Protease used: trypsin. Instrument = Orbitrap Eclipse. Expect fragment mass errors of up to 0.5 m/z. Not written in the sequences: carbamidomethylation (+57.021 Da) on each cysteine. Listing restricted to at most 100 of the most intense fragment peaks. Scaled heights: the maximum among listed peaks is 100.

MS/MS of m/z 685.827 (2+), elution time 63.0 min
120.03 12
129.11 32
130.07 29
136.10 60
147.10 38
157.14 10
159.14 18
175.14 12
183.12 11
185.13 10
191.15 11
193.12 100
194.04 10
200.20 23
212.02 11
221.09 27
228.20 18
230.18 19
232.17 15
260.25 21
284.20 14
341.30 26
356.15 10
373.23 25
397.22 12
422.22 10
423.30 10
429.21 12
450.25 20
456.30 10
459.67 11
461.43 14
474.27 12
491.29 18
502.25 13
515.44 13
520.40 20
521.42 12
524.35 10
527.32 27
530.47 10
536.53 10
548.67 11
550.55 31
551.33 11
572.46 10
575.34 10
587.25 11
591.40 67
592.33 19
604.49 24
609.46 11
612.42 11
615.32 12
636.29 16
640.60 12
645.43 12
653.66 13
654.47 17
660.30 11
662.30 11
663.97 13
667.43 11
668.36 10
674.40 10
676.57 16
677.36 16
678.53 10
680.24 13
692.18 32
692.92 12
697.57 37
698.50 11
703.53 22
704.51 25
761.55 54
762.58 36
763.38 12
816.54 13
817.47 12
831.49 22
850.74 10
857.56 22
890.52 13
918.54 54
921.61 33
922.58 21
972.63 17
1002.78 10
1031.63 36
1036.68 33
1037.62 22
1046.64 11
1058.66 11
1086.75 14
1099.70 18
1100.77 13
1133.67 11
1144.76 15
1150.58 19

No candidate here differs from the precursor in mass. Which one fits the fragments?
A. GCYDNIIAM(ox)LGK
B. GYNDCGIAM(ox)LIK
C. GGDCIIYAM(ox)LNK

Candidate B, GYNDCGIAM(ox)LIK.

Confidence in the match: very strong
Fragment matches:
m/z 147.10: y1
m/z 260.25: y2
m/z 373.23: y3
m/z 520.40: y4
m/z 591.40: y5
m/z 704.51: y6
m/z 761.55: y7
m/z 921.61: y8
m/z 461.43: y8++
m/z 1036.68: y9
m/z 1150.58: y10
m/z 221.09: b2
m/z 450.25: b4
m/z 129.11: y1-H2O
m/z 193.12: a2
m/z 422.22: a4
m/z 136.10: imm Y
m/z 922.58: y8 isotope
m/z 1037.62: y9 isotope